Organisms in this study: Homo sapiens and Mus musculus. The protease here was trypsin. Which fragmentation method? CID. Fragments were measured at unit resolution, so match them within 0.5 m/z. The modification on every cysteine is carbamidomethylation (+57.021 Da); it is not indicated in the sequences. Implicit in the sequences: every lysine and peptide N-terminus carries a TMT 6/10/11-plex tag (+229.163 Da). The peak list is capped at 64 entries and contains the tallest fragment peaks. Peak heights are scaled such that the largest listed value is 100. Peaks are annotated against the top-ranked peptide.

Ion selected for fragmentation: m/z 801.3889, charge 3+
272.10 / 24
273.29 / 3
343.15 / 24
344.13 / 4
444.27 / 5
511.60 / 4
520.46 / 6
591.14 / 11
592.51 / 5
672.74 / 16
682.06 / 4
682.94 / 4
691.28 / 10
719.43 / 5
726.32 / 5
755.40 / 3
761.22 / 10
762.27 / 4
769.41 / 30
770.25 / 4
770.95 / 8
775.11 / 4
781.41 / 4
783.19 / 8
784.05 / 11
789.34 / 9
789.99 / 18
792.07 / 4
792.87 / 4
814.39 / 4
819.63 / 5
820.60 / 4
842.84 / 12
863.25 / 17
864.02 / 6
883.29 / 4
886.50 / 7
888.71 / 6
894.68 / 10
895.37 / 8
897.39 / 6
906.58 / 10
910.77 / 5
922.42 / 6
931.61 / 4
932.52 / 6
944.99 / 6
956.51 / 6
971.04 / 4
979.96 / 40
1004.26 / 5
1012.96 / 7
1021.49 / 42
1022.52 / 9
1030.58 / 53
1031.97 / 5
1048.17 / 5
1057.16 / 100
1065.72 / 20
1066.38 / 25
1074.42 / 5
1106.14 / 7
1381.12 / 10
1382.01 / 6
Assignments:
  272.10 y2
  343.15 y3
  444.27 y4
  591.14 y5
  691.28 b11(2+)
  719.43 y6
  761.22 y14-18(2+)
  789.34 y7-17
  789.99 b13-18(2+)
  842.84 b14(2+)
  863.25 b6
  897.39 b15-18(2+)
  906.58 b15(2+)
  971.04 b16-18(2+)
  979.96 b16(2+)
  1021.49 y9
  1022.52 y9 M+1
  1030.58 b17(2+)
  1057.16 b18-18(2+)
  1066.38 b18(2+)
  1074.42 b8
Possible identities:
- PSFSNTPNSGYSQSQFTAPR [0.99]
Formula: C102[13C]4H157N28[15N]O35
Calculated monoisotopic mass: 2401.1501 Da
Precursor mass error: -2.2 ppm
Matched intensity: 60%
Backbone bonds with an ion: 8 of 19
Protein: Caprin-1 (Caprin1, Q60865)
Residues: 639-658
Taxon: Mus musculus